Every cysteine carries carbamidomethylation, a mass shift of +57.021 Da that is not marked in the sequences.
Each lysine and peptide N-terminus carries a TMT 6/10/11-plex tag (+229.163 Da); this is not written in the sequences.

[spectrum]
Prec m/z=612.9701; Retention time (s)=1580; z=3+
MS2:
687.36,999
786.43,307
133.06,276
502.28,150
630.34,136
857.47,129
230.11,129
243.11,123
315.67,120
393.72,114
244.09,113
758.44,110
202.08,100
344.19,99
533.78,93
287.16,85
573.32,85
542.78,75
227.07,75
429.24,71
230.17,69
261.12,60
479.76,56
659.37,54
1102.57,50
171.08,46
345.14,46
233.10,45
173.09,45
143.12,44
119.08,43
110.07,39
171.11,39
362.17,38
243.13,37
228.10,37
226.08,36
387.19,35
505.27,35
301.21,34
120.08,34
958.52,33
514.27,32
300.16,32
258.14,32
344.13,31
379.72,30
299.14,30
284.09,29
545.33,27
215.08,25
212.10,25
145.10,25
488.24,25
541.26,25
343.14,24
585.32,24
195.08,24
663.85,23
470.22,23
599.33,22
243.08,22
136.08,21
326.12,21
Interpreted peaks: y1 at 133.06, y2 at 261.12, y3 at 362.17, b1 at 301.21, b3 at 502.28, b4 at 573.32, b5 at 630.34, b6 at 687.36, b7 at 786.43, b8 at 857.47, b9 at 958.52, b11 at 1102.57, y2-H2O at 243.11, y2-NH3 at 244.09, y3-NH3 at 345.14, a4 at 545.33, a6 at 659.37, a7 at 758.44, internal VA-CO at 143.12, internal AT-CO at 145.10, internal VA at 171.11, internal AT at 173.09, internal TQ-H2O at 212.10, internal MT-H2O at 215.08, internal TQ at 230.11, internal MT at 233.10, internal LE at 243.13, internal SGL at 258.14, internal GLE at 300.16, internal SGLE at 387.19, cleaved tag at 230.17
Ranked matches:
1. ASNAGGVATSGLEMTQN (prob. 99%)
Modified residues: only the fixed ones
Share of listed intensity explained: 68%
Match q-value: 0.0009
Residues the ladder does not order: S2-N3, S10-G11, L12-M14

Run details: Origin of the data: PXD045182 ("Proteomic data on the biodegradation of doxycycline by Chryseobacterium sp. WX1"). The sample comes from Chryseobacterium sp. P567. Experimental condition: strain: WX1; material: cells; time: 24 h; medium: doxycycline degradation medium. The digestion used trypsin. Setup: Orbitrap Exploris 480, HCD.